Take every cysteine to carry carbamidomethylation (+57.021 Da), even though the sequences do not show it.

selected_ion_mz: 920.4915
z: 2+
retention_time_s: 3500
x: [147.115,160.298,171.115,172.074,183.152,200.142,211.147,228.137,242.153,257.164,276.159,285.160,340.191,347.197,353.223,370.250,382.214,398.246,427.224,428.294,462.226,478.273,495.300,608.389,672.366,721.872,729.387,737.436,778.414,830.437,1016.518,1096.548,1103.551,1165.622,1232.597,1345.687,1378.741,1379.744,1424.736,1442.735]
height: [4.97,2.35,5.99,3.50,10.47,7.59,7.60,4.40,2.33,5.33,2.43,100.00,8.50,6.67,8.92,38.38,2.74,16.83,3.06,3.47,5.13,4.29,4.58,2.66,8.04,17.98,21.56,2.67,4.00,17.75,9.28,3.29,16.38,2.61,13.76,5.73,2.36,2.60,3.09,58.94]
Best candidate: IGNLPIESWTGPLDAEK
How sure: very high
Mods: none | Elemental formula: C83H130N20O27 | Monoisotopic mass: 1838.9414 Da | Mass error: +14.7 ppm | Backbone bonds with an ion: 14 of 16 | Source protein: L-lactate dehydrogenase (ldh, A0A2X0QQL6) | Position in protein: 193-209 | Organism: Brochothrix thermosphacta | Measured neutral mass: 1838.968 Da
Matched peaks: 147.115 (y1), 171.115 (b2), 172.074 (internal GN), 183.152 (internal LP-CO), 200.142 (internal NL-CO), 211.147 (internal LP), 228.137 (internal NL), 257.164 (a3), 276.159 (y2), 285.160 (b3), 340.191 (internal PIE), 347.197 (y3), 370.250 (a4), 382.214 (internal GNLP), 398.246 (b4), 427.224 (internal PIES), 462.226 (y4), 478.273 (b5-NH3), 495.300 (b5), 608.389 (b6), 672.366 (y6), 721.872 (y13 2+), 729.387 (y7), 737.436 (b7), 778.414 (y14 2+), 830.437 (y8), 1016.518 (y9), 1103.551 (y10), 1232.597 (y11), 1345.687 (y12), 1424.736 (y13-H2O), 1442.735 (y13)

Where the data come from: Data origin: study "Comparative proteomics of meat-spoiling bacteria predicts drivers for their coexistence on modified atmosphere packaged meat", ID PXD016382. The sample: material: bacterial cells; medium: meat simulation medium; time: exponential growth phase. Digestion was done with trypsin. Acquired on Q Exactive HF-X with HCD.